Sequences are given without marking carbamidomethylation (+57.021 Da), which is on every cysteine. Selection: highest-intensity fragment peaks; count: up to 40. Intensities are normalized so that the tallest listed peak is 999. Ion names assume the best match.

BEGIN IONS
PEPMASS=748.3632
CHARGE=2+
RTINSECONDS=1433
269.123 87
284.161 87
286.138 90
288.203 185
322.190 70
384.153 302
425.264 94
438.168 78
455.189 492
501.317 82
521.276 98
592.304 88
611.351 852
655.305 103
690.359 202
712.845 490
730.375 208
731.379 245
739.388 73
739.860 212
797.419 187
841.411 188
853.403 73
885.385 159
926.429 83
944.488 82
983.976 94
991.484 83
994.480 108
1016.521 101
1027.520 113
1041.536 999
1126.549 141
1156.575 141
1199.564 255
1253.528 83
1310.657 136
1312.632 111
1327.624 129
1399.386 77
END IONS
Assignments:
288.203  y2
611.351  y5
797.419  y7
944.488  y8
1041.536  y9
521.276  y9²⁺
1156.575  y10
1327.624  y12
712.845  y13²⁺
455.189  b5
885.385  b9
655.305  y12-H2O²⁺
438.168  b5-NH3
739.860  p-NH3²⁺
269.123  int. PGN
384.153  int. PGND
First choice: APGNDPFGEPPEIR
Match probability: 99%
Mods: none; Chemical formula: C66H98N18O22; Theoretical neutral mass: 1494.7103 Da; Precursor mass error: +1.0 ppm; Backbone bonds with an ion: 8 of 13; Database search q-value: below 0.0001; Precursor neutral mass: 1494.712 Da; Order not shown by the fragments: G3-N4, G8-E9, P10-E12, I13-R14

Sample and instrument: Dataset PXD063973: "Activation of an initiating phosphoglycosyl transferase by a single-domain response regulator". The specimen is from Myxococcus xanthus DK 1622. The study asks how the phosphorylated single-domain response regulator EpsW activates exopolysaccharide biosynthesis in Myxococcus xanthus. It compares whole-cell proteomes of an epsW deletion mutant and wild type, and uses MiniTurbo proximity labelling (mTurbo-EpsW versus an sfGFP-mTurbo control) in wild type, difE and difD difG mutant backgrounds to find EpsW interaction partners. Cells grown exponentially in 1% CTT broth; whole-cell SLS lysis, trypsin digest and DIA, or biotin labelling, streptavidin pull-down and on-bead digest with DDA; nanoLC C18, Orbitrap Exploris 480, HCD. Recorded for this sample: strain: DK1622 background; material: cells. enzyme=trypsin. The measurements used Orbitrap Exploris 480 as the mass spectrometer and HCD for fragmentation.